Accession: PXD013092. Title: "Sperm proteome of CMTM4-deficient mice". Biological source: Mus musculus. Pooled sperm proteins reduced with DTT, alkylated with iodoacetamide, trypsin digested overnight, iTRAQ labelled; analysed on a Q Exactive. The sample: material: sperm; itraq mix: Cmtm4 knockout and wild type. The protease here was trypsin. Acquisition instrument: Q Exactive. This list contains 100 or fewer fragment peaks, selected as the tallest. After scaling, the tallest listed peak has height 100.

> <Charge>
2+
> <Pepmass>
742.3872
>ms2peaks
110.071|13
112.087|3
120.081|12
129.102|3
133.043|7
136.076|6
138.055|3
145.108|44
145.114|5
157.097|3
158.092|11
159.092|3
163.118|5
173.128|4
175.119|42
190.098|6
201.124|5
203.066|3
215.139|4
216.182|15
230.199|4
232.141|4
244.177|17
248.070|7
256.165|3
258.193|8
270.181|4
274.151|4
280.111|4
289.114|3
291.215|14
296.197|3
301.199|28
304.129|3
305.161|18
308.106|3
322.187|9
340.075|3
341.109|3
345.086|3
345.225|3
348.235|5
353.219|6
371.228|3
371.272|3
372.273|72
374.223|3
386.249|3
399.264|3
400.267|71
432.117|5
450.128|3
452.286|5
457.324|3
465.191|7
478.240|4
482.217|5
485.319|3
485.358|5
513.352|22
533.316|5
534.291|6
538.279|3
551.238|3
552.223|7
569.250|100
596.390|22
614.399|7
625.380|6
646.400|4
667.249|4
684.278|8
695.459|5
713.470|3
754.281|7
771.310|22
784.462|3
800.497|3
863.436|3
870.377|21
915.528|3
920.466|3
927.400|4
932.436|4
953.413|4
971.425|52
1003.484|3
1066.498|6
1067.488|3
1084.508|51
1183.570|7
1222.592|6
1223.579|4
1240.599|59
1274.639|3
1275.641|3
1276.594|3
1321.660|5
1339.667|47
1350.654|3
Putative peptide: (+144.10)-VGVLTVSDSC(+57.02)FR
Certainty: secure, 99%
Mods: an iTRAQ 4-plex tag on the N-terminus and carbamidomethylation on C10
Elemental formula: C61[13C]3H106N17[15N]O20S
Matched intensity: 77%
Backbone bonds with an ion: 11 of 11
Protein match: Gephyrin (Gphn, Q8BUV3)
Position in protein: 17-28
Precursor neutral mass: 1482.760 Da
Residues the ladder does not order: none
Ion assignments: immonium R-NH3 at 112.087, immonium F at 120.081, internal GV-CO at 129.102, immonium C(cam) at 133.043, intact tag at 145.108, internal GV at 157.097, y1-NH3 at 158.092, internal TV-CO at 173.128, y1 at 175.119, internal TV at 201.124, internal SD at 203.066, internal LT at 215.139, a1 at 216.182, b1 at 244.177, internal SC(+57.02) at 248.070, internal GVL at 270.181, internal C(+57.02)F-CO at 280.111, b2 at 301.199, y2-NH3 at 305.161, internal C(+57.02)F at 308.106, y2 at 322.187, internal GVLT at 371.228, a3 at 372.273, b3 at 400.267, internal SDSC(+57.02) at 450.128, y3-NH3 at 465.191, y3 at 482.217, a4 at 485.358, b4 at 513.352, y4-H2O at 551.238, y4-NH3 at 552.223, y4 at 569.250, b5-H2O at 596.390, b5 at 614.399, y5-NH3 at 667.249, y5 at 684.278, b6-H2O at 695.459, b6 at 713.470, y6-NH3 at 754.281, y6 at 771.310, b7 at 800.497, y7 at 870.377, b8 at 915.528, y8-H2O at 953.413, y8 at 971.425, y9-H2O at 1066.498, y9-NH3 at 1067.488, y9 at 1084.508, y10 at 1183.570, y11-H2O at 1222.592, y11-NH3 at 1223.579, y11 at 1240.599